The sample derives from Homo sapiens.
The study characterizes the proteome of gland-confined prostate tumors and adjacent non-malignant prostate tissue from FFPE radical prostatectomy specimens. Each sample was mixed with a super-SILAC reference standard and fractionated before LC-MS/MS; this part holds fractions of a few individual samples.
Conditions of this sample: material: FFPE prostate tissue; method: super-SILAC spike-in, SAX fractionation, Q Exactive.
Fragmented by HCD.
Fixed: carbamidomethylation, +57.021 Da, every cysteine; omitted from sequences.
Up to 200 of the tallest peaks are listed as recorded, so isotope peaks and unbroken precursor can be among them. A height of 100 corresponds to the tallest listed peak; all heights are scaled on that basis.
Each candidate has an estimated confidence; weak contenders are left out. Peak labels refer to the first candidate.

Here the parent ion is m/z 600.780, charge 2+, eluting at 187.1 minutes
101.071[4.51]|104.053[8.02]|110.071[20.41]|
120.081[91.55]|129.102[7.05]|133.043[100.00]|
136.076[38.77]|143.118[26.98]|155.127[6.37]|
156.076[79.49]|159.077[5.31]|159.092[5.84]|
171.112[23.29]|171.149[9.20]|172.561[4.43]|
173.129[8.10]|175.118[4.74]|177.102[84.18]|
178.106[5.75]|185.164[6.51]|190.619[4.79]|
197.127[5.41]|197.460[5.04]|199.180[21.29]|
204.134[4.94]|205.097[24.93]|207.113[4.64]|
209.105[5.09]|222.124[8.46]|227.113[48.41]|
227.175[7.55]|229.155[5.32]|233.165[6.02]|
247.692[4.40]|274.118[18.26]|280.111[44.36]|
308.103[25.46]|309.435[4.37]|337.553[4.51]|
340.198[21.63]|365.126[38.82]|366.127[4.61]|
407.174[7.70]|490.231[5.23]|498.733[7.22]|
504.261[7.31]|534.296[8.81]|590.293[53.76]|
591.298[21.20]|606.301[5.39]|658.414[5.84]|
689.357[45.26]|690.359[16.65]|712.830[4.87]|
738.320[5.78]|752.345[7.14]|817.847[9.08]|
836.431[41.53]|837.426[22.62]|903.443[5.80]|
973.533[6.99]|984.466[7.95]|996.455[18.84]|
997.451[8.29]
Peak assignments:
ion	m/z
y1+ +H	156.08
y2+ +A	227.11
y3+ +L	340.20
y5+ +SY	590.29
y6+ +V	689.36
y7+ +F	836.43
y8+ +C	996.46
y8++	498.73
b2+ +GF	205.10
b3+ +C	365.13
y2-H2O+	209.11
a2+	177.10
internal FC-CO	280.11
internal FC	308.10
internal CFV	407.17
H immonium	110.07
F immonium	120.08
C(cam) immonium	133.04
Y immonium	136.08
a2+ 13C	178.11
b3+ 13C	366.13
y5+ 13C	591.30
y6+ 13C	690.36
y8+ 13C	997.45
ID: GFCFVSYLAH
ID confidence: 99%
Modifications: only the fixed ones
Explained intensity: 72%
Bond coverage: 7 of 9
From protein: Aminopeptidase B (RNPEP, Q9H4A4)
Protein positions: 417-426
Species: Homo sapiens
Measured neutral mass: 1199.545 Da